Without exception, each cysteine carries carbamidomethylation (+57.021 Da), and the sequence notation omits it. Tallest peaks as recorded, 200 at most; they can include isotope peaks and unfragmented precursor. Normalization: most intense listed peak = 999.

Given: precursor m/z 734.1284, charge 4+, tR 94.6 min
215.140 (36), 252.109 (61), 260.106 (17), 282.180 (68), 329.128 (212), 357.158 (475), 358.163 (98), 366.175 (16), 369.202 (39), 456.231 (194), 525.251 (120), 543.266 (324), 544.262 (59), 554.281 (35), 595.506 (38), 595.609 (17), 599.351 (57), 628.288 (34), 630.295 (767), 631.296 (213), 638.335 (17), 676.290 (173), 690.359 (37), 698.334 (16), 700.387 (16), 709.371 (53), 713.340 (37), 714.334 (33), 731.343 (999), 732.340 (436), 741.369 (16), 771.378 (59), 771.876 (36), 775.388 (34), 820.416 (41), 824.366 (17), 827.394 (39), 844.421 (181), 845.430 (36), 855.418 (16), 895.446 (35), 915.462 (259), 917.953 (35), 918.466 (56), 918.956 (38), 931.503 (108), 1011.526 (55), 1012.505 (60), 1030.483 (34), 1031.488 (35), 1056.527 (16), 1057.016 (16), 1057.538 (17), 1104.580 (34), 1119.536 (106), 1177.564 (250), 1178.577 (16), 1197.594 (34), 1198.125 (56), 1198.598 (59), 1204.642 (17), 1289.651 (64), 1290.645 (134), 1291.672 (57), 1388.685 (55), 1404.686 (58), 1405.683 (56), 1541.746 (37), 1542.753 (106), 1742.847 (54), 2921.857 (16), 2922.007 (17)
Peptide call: IAPVCPAIADAITVHNLFDALTSSSGHR, probability 99%
Chemical formula: C128H205N37O40S
Calculated monoisotopic mass: 2932.4865 Da
Precursor mass error: -0.7 ppm
Bonds covered: 16 of 27
Precursor neutral mass: 2932.484 Da
Annotation: 215.14 IT internal, 252.11 HN internal, 260.11 VC internal, 282.18 b3, 329.13 CPA internal, 357.16 PVC internal, 358.16 PVC internal iso1, 366.18 y7 2+, 369.20 y3, 456.23 y4, 525.25 y5-H2O, 543.27 y5, 630.30 y6, 631.30 y6 iso1, 638.34 b6, 709.37 b7, 713.34 y7-H2O, 731.34 y7, 732.34 y7 iso1, 771.38 y14 2+, 771.88 y14 2+ iso1, 827.39 y8-NH3, 844.42 y8, 845.43 y8 iso1, 915.46 y9, 1012.51 y19-NH3 2+, 1030.48 y10, 1031.49 y10 iso1, 1056.53 y20 2+, 1177.56 y11, 1178.58 y11 iso1, 1290.65 y12, 1404.69 y13, 1405.68 y13 iso1, 1541.75 y14

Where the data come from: Source organism: Arabidopsis thaliana. Enzyme used for proteolysis: trypsin. Mass spectrometer: Q Exactive.